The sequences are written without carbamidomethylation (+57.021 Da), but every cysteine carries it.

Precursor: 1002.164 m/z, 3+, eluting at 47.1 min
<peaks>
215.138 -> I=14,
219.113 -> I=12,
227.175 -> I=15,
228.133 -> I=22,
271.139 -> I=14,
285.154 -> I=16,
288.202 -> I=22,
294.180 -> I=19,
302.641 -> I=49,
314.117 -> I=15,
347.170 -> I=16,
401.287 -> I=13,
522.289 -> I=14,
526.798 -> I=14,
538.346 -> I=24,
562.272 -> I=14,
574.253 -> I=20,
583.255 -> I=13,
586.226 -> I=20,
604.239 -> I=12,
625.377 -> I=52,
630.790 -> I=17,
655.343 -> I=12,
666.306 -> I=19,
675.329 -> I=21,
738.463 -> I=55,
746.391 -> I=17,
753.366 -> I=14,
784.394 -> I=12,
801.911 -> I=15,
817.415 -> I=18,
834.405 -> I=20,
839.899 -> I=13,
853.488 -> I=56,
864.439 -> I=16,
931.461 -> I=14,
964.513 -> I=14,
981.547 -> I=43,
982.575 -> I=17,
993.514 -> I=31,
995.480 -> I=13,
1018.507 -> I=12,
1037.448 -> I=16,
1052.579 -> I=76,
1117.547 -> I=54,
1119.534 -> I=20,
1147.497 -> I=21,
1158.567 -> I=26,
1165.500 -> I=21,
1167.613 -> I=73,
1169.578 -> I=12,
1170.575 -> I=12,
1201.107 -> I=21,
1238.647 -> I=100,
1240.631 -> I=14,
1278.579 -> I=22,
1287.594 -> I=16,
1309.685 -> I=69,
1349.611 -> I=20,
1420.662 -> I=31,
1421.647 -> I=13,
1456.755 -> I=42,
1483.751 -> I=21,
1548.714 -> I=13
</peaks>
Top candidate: EAMSNAPHAQQLAAQFAADAQDISHLLR [confident]
Calculated mass: 3003.4621 Da
Bond coverage: 18 of 27
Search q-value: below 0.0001
Annotated peaks: y2 at 288.202, y3 at 401.287, y4 at 538.346, y5 at 625.377, y6 at 738.463, y7 at 853.488, y8 at 981.547, y9 at 1052.579, y9++ at 526.798, y10 at 1167.613, y11 at 1238.647, y12 at 1309.685, y12++ at 655.343, y13 at 1456.755, y22++ at 1201.107, b6 at 604.239, b10 at 1037.448, b11 at 1165.500, b11++ at 583.255, b12 at 1278.579, b13 at 1349.611, b14 at 1420.662, b15 at 1548.714, y8-NH3 at 964.513, y14-NH3++ at 784.394, b3-H2O at 314.117, b6-H2O at 586.226, b11-H2O at 1147.497, b11-H2O++ at 574.253, b12-H2O++ at 630.790, b13-H2O++ at 666.306, internal FA at 219.113, internal LL at 227.175, internal AAQ at 271.139, internal AQF at 347.170, internal PHAQQ at 562.272

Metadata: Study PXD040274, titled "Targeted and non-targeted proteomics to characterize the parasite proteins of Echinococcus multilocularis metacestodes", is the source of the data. Sample source (organism): Echinococcus multilocularis. Sample conditions: material: metacestode vesicle tissue; method: nanoLC C18, Q Exactive, data-dependent label-free. For digestion, trypsin was used. Fragmentation was carried out by HCD.